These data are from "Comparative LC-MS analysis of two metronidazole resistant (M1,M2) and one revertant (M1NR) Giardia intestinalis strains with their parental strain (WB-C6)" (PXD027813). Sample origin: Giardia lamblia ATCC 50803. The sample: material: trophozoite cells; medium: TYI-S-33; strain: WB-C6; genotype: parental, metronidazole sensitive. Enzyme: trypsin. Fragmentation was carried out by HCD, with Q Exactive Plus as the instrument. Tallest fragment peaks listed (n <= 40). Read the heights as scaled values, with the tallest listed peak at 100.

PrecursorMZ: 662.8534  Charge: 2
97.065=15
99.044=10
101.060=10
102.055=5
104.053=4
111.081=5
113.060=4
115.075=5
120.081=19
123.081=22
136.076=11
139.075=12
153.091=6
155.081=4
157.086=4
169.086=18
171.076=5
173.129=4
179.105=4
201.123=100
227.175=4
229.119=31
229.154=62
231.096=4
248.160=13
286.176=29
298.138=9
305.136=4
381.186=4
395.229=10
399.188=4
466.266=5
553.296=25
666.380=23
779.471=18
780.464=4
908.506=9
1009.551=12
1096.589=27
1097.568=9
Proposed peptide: DLSTELLSAFTK [99%]
Modifications: none; Formula: C59H97N13O21; Precursor error: +0.0 ppm; Bond coverage: 9 of 11; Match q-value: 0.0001; Protein: Histidyl-tRNA synthetase (GL50803_0022808, A8B6T4); Protein positions: 356-367; Measured neutral mass: 1323.692 Da; Stretches of unproven order: D1-L2, T11-K12
Peak labels: 102.055: immonium E, 120.081: immonium F, 201.123: a2, 227.175: internal LL, 229.119: b2, 231.096: internal TE, 248.160: y2, 298.138: b3-H2O, 395.229: y3, 399.188: b4-H2O, 466.266: y4, 553.296: y5, 666.380: y6, 779.471: y7, 908.506: y8, 1009.551: y9, 1096.589: y10